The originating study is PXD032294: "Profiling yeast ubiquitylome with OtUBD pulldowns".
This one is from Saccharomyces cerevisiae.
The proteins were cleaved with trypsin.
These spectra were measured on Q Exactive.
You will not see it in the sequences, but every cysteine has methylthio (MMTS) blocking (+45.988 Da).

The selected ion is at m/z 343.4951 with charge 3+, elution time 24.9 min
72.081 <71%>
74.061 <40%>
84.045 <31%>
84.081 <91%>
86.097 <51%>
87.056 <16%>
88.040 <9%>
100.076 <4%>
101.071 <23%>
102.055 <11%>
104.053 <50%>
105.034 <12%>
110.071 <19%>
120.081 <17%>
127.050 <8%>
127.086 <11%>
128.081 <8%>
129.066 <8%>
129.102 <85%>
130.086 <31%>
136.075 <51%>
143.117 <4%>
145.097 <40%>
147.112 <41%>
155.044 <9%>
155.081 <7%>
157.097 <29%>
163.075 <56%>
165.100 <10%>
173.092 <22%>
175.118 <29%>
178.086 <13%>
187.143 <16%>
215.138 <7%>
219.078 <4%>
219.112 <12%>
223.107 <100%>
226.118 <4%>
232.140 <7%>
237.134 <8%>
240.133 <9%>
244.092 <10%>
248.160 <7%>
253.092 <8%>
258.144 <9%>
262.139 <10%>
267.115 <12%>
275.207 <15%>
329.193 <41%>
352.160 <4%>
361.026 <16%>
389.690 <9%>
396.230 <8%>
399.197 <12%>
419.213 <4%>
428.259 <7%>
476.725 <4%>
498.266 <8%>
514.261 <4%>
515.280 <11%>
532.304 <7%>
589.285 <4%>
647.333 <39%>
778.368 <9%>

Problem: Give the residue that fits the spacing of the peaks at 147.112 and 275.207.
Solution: The match is lysine (K): gap 128.095, residue mass 128.095.

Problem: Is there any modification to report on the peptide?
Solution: No, there is none to report.

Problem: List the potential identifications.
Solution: {"SYMDQEKK": "confident, 99%"}

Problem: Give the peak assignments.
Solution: 74.061 = y1++; 84.045 = immonium E-H2O; 84.081 = immonium K-NH3; 88.040 = immonium D; 101.071 = immonium Q; 102.055 = immonium E; 104.053 = immonium M; 129.102 = y1-H2O; 130.086 = y1-NH3; 136.075 = immonium Y; 147.112 = y1; 223.107 = a2; 258.144 = y4-NH3++; 275.207 = y2; 389.690 = y6++; 515.280 = y4-NH3; 532.304 = y4; 647.333 = y5; 778.368 = y6

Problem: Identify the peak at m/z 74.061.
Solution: At m/z 74.061: y1++, corresponding to the last residue (K), charge 2+.

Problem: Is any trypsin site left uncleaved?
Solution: 1 missed, following K7.

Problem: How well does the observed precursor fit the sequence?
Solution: The m/z calculates to 343.4954, so the error is -0.9 ppm.

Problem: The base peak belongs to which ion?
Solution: The ion observed at m/z 223.107 is a2. It represents the first 2 residues (SY), charge 1+, minus CO.